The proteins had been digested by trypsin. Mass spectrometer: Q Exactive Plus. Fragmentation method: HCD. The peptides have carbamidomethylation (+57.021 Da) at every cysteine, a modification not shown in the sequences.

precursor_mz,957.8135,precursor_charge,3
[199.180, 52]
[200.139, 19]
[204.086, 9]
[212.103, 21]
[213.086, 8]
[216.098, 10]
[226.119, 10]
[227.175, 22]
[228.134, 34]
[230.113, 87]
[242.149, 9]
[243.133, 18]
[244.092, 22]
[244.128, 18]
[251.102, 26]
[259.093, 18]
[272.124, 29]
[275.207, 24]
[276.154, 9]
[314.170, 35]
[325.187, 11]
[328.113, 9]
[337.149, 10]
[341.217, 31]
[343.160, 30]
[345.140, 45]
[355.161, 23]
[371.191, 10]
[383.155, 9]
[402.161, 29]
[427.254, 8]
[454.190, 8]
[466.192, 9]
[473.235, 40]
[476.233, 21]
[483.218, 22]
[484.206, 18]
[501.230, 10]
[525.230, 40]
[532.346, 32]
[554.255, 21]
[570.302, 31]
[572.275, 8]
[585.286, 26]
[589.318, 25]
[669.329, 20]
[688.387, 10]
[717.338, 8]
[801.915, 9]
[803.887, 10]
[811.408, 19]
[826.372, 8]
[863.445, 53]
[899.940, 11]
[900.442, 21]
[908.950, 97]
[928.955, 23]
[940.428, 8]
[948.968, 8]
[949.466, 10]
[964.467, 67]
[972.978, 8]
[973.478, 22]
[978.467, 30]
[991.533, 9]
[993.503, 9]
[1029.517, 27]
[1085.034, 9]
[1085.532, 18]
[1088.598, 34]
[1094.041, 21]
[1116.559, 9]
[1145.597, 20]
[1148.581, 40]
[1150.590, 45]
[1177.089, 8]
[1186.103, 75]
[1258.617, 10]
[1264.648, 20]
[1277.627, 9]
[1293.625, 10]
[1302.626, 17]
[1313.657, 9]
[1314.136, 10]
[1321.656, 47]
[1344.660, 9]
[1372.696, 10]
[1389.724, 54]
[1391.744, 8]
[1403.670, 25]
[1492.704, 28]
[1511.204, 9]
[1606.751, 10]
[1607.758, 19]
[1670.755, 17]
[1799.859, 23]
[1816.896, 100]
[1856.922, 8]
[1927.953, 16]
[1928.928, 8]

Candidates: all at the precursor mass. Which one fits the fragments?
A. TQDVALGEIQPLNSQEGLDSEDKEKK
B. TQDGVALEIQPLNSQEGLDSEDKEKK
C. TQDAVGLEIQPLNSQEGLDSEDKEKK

B
Matches (b and y ions) = 17 for A, 22 for B and 19 for C.

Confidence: 0.99
Ions assigned: 200.139 internal-LN-CO; 212.103 b2-H2O; 213.086 b2-NH3; 216.098 internal-SQ; 226.119 internal-QP; 228.134 internal-LN; 230.113 b2; 242.149 internal-IQ; 243.133 internal-LE; 244.092 internal-QD; 244.128 internal-DK; 272.124 internal-DGV; 275.207 y2; 314.170 internal-ALE; 325.187 internal-PLN; 328.113 b3-NH3; 341.217 internal-GVAL; 343.160 internal-DGVA; 345.140 b3; 371.191 internal-EIQ; 402.161 b4; 427.254 internal-ALEI; 473.235 a5; 483.218 b5-H2O; 484.206 b5-NH3; 501.230 b5; 532.346 y4; 554.255 b6-H2O; 572.275 b6; 803.887 y14++; 863.445 y7; 899.940 y16-H2O++; 900.442 y16-NH3++; 908.950 y16++; 964.467 y17-NH3++; 972.978 y17++; 978.467 y8; 1029.517 y18++; 1085.034 y19-H2O++; 1085.532 y19-NH3++; 1094.041 y19++; 1148.581 y10; 1150.590 y20++; 1177.089 y21-H2O++; 1186.103 y21++; 1277.627 y11; 1321.656 y24++; 1492.704 y13; 1606.751 y14; 1607.758 y14 13C; 1799.859 y16-NH3; 1816.896 y16